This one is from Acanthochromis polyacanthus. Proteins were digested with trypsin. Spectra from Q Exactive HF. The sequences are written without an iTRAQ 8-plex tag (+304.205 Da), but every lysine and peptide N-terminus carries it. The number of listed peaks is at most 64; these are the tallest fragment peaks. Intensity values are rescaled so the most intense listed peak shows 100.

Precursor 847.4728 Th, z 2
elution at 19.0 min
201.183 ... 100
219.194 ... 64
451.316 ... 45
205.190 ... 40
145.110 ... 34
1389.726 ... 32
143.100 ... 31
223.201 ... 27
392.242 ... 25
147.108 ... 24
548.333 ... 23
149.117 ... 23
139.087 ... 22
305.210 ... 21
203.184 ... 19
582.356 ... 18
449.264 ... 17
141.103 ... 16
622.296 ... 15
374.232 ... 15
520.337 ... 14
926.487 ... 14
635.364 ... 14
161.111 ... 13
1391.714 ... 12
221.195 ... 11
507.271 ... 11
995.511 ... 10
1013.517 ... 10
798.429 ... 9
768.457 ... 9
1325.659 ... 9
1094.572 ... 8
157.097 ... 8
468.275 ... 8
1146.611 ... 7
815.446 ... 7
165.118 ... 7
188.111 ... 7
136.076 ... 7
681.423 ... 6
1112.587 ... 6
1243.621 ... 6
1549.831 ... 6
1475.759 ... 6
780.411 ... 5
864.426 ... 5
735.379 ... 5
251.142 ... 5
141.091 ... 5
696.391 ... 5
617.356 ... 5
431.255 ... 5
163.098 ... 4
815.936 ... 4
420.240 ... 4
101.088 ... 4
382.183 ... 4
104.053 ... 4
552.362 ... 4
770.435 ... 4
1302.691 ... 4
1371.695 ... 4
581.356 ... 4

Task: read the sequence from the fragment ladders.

The precursor at m/z 847.4728, charge 2+, has a neutral mass of 1692.931 Da.

y ladder, starting at 19.018 for water plus a proton, read from the C-terminus:
y1 451.316: +432.298 = K(+304.21)
y2 582.356: +131.040 = M
y3 681.423: +99.067 = V
y4 768.457: +87.034 = S
y(n) 1146.611: +378.154 = a stretch of undetermined residues
y(n) 1302.691: +156.080 = a gap that could be G + V
MH+ minus the last y ion: 391.25 = S with the terminal +304.21

Reading from the N-terminal end, the b series starts at a proton (1.007):
b1 392.242: +391.235 = S with the terminal +304.21
b2 449.264: +57.022 = G
b3 548.333: +99.069 = V
b4 635.364: +87.031 = S
b5 798.429: +163.065 = Y
b6 926.487: +128.058 = Q
b7 1013.517: +87.030 = S
b8 1112.587: +99.070 = V
b9 1243.621: +131.034 = M
From the end of the b ladder to the whole peptide (MH+, less water): 432.31 = K(+304.21)

The matched peptide is SGVSYQSVMK, calculated mass 1692.933 Da.

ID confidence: 0.99
Identified fragments:
| m/z | ion |
|---|---|
| 104.053 | Imm-M |
| 136.076 | Imm-Y |
| 305.210 | tag ion |
| 392.242 | b1 |
| 431.255 | b2-H2O |
| 449.264 | b2 |
| 451.316 | y1 |
| 520.337 | a3 |
| 548.333 | b3 |
| 582.356 | y2 |
| 617.356 | b4-H2O |
| 635.364 | b4 |
| 681.423 | y3 |
| 768.457 | y4 |
| 770.435 | a5 |
| 780.411 | b5-H2O |
| 798.429 | b5 |
| 926.487 | b6 |
| 995.511 | b7-H2O |
| 1013.517 | b7 |
| 1094.572 | b8-H2O |
| 1112.587 | b8 |
| 1146.611 | y7 |
| 1243.621 | b9 |
| 1302.691 | y9 |